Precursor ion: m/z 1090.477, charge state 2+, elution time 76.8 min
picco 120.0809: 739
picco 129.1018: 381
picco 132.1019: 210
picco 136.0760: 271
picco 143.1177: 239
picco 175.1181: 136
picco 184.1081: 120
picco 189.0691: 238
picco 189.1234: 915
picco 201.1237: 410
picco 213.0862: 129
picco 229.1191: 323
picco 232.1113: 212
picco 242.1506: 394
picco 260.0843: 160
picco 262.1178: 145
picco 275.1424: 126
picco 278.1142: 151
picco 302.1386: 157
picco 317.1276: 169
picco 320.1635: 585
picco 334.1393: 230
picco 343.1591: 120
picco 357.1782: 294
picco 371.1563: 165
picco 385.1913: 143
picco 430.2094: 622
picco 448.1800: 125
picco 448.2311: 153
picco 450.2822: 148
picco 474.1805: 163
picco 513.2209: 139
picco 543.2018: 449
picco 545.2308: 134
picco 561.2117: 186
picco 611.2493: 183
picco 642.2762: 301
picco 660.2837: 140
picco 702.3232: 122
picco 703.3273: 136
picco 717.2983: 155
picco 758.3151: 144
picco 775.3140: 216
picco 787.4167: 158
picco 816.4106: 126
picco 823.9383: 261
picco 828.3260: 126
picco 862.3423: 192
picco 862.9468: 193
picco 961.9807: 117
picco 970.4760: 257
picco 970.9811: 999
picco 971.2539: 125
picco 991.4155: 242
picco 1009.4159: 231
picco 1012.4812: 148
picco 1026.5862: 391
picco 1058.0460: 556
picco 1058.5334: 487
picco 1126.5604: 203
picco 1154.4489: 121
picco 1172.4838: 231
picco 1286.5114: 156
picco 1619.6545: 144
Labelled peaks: y1 = 132.1019 | y2 = 189.1234 | y3 = 320.1635 | y4 = 448.2311 | b3 = 302.1386 | b6 = 561.2117 | b7 = 660.2837 | b8 = 775.3140 | b9 = 862.3423 | b10 = 1009.4159 | b11 = 1172.4838 | b12 = 1286.5114 | b15 = 1619.6545 | y4-H2O = 430.2094 | b2-H2O = 213.0862 | b4-H2O = 371.1563 | b6-H2O = 543.2018 | b7-H2O = 642.2762 | b10-H2O = 991.4155 | b11-H2O = 1154.4489 | int QMG = 317.1276 | int FAD = 334.1393 | int DIQ = 357.1782 | int NFAD = 448.1800 | F immonium = 120.0809 | Y immonium = 136.0760
Best hit: ETASGDVDSFYNFADIQMGI
Estimated probability: 99%
Intensity explained: 46%; Cleavages seen: 13 of 19; From protein: Protein XRP2 (RP2, O75695); Residues: 331-350

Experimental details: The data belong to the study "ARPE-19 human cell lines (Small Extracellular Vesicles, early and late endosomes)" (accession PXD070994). The sample was prepared from Homo sapiens. Conditions of this sample: strain: ARPE-19; material: late endosomes; genotype: wild type. Proteins were proteolysed with trypsin. Recorded on Q Exactive HF.